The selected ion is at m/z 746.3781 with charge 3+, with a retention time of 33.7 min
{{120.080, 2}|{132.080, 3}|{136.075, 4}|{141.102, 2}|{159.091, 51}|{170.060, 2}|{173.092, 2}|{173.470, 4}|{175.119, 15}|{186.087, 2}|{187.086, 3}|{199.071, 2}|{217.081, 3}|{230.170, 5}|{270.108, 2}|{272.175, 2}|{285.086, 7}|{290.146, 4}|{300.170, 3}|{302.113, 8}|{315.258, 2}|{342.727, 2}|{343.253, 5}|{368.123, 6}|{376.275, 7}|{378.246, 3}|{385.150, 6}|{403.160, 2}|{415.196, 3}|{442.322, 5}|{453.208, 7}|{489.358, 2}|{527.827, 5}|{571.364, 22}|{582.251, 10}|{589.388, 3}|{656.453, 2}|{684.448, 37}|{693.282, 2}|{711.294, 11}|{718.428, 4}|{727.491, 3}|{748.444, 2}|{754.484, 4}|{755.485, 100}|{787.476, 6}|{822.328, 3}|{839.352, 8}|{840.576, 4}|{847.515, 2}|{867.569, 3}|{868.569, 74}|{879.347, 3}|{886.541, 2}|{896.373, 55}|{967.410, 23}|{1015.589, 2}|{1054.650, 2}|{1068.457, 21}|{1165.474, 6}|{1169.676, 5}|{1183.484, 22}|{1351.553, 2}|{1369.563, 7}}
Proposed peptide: (tmt)-IVELALWDTAGQEEYDR, firm, 99%
PTMs: a TMT 6/10/11-plex tag on the N-terminus | Calculated monoisotopic mass: 2236.1215 Da | Precursor mass error: -4.0 ppm | Explained intensity: 88% | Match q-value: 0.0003 | Observed mass: 2236.112 Da | Residues whose order the peaks leave open: none
Peaks accounted for:
{{120.080, 2} ?|{132.080, 3} ?|{136.075, 4} immonium Y|{141.102, 2} ?|{159.091, 51} immonium W|{170.060, 2} ?|{173.092, 2} internal TA|{173.470, 4} ?|{175.119, 15} y1|{186.087, 2} internal GQ|{187.086, 3} ?|{199.071, 2} internal DT-18|{217.081, 3} internal DT|{230.170, 5} cleaved tag|{270.108, 2} ?|{272.175, 2} internal LW-28|{285.086, 7} ?|{290.146, 4} y2|{300.170, 3} internal LW|{302.113, 8} internal WD|{315.258, 2} a1|{342.727, 2} ?|{343.253, 5} b1|{368.123, 6} ?|{376.275, 7} ?|{378.246, 3} ?|{385.150, 6} internal WDT-18|{403.160, 2} internal WDT|{415.196, 3} internal LWD|{442.322, 5} b2|{453.208, 7} y3|{489.358, 2} ?|{527.827, 5} ?|{571.364, 22} b3|{582.251, 10} y4|{589.388, 3} ?|{656.453, 2} a4|{684.448, 37} b4|{693.282, 2} y5-18|{711.294, 11} y5|{718.428, 4} ?|{727.491, 3} a5|{748.444, 2} ?|{754.484, 4} ?|{755.485, 100} b5|{787.476, 6} ?|{822.328, 3} y6-17|{839.352, 8} y6|{840.576, 4} a6|{847.515, 2} ?|{867.569, 3} ?|{868.569, 74} b6|{879.347, 3} y7-17|{886.541, 2} ?|{896.373, 55} y7|{967.410, 23} y8|{1015.589, 2} ?|{1054.650, 2} b7|{1068.457, 21} y9|{1165.474, 6} y10-18|{1169.676, 5} b8|{1183.484, 22} y10|{1351.553, 2} y11-18|{1369.563, 7} y11}
Likely also present: (tmt)-TITLEVESSDTIENVK(tmt) (3+), giving y1 376.275, y3 589.388, y4 718.428, b5 787.476, b6 886.541, b7 1015.589

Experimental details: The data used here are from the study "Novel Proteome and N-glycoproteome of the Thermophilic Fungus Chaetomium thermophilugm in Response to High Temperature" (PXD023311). Organism(s): Thermochaetoides thermophila. Experimental condition: strain: CGMCC 3.17990; material: mycelium; medium: CCM medium; time: 3 days growth; temperature: 30, 50 and 55 °C mixed in one TMT set; fraction: 8. Proteins were proteolysed with trypsin. The spectra come from Q Exactive Plus, and fragmentation was by HCD.